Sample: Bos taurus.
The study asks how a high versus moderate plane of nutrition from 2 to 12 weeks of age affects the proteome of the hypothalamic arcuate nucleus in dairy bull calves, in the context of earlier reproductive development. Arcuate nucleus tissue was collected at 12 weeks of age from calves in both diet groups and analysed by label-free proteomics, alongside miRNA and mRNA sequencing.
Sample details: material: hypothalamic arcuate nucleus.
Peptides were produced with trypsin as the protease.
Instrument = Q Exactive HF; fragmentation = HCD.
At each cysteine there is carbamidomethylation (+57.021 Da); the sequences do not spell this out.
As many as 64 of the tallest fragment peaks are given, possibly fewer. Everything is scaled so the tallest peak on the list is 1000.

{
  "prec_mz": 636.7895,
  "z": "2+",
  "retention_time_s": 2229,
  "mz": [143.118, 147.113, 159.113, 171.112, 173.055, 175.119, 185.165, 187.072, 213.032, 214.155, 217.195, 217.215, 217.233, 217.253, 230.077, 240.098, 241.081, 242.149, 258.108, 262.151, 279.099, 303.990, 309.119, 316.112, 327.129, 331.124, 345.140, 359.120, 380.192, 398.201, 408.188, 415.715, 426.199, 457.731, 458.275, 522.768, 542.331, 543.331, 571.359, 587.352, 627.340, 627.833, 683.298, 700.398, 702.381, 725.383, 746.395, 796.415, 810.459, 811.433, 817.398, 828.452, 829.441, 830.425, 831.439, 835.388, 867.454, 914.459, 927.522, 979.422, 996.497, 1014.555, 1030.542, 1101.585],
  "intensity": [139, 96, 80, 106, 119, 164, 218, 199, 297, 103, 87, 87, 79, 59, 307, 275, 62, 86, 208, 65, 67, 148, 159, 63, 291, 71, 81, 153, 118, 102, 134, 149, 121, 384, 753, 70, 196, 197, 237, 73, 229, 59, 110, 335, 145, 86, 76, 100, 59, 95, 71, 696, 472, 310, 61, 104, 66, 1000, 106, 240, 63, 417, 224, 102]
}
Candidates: {"N(deam)GGEPDDAELVR": 0.98}
Molecular formula: C51H81N15O23; Matched intensity: 22%; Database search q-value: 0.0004; Protein: A-kinase anchoring protein 7 (AKAP7, A0ABI0NW99); Residues: 362-373; Order taken from the database: N1-G2, A8-V11
Ion assignments: b2 at 173.06; y1 at 175.12; b3 at 230.08; int(DAE) at 316.11; a4 at 331.12; b4 at 359.12; y8++ at 457.73; y5 at 587.35; y6 at 702.38; y7 at 817.40; y8 at 914.46